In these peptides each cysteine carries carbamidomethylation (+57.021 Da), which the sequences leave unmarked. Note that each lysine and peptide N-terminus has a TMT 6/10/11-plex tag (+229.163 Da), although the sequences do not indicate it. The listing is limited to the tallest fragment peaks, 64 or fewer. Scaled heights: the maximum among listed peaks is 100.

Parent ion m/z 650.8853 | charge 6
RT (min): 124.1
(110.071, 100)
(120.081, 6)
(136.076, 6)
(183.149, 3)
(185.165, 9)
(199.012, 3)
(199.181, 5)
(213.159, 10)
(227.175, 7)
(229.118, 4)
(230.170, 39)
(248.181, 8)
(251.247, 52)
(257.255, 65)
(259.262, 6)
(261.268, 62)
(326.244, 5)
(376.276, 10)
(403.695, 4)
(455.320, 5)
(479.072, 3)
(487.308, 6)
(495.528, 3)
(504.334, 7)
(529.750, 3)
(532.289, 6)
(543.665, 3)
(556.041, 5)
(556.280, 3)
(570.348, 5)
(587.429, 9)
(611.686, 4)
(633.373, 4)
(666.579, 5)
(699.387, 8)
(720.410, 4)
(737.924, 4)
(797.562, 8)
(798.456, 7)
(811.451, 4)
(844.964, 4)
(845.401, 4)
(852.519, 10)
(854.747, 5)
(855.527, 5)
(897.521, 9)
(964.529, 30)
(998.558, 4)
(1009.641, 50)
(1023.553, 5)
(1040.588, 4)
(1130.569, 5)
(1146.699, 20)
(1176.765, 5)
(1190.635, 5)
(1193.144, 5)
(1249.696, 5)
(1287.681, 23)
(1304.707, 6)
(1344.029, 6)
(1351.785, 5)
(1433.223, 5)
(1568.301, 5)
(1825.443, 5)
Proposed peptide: KPLPDHVIIVEPKDEVVPSRPFSEQK
Confidence in the match: very likely
Other contenders: n/a
PTMs: only the fixed ones
Mass error: -0.4 ppm
Matched intensity: 48%
Backbone bonds with an ion: 10 of 25
Source protein: 40S ribosomal protein S3 (MGAL_10B073729, A0A8B6DCE2)
Observed mass: 3899.268 Da
Peak identities:
(110.071, 100) "imm H"
(120.081, 6) "imm F"
(136.076, 6) "?"
(183.149, 3) "?"
(185.165, 9) "?"
(199.012, 3) "?"
(199.181, 5) "?"
(213.159, 10) "?"
(227.175, 7) "?"
(229.118, 4) "?"
(230.170, 39) "intact tag"
(248.181, 8) "?"
(251.247, 52) "?"
(257.255, 65) "?"
(259.262, 6) "?"
(261.268, 62) "?"
(326.244, 5) "internal VII"
(376.276, 10) "y1"
(403.695, 4) "?"
(455.320, 5) "?"
(479.072, 3) "?"
(487.308, 6) "y2-NH3"
(495.528, 3) "?"
(504.334, 7) "y2"
(529.750, 3) "?"
(532.289, 6) "?"
(543.665, 3) "?"
(556.041, 5) "?"
(556.280, 3) "?"
(570.348, 5) "?"
(587.429, 9) "b1"
(611.686, 4) "?"
(633.373, 4) "y3"
(666.579, 5) "?"
(699.387, 8) "internal EPKD"
(720.410, 4) "y4"
(737.924, 4) "?"
(797.562, 8) "b3"
(798.456, 7) "internal PKDEV"
(811.451, 4) "?"
(844.964, 4) "?"
(845.401, 4) "?"
(852.519, 10) "?"
(854.747, 5) "?"
(855.527, 5) "?"
(897.521, 9) "internal PKDEVV"
(964.529, 30) "y6"
(998.558, 4) "?"
(1009.641, 50) "b5"
(1023.553, 5) "?"
(1040.588, 4) "?"
(1130.569, 5) "?"
(1146.699, 20) "b6"
(1176.765, 5) "?"
(1190.635, 5) "y8-NH3"
(1193.144, 5) "?"
(1249.696, 5) "?"
(1287.681, 23) "y9-NH3"
(1304.707, 6) "y9"
(1344.029, 6) "?"
(1351.785, 5) "?"
(1433.223, 5) "?"
(1568.301, 5) "?"
(1825.443, 5) "?"

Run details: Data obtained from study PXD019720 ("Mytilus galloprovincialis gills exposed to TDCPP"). The sample analysed here came from Mytilus galloprovincialis. Sample details: run type: fraction series; material: gills; mixed conditions: control, solvent control (acetone) and TDCPP 10 µg/L at 7 and 28 days; extract: high pH reversed-phase peptide fraction; fraction: fraction 7. Enzymatic digestion was performed using trypsin. The experiment used LTQ Orbitrap Elite as its mass spectrometer.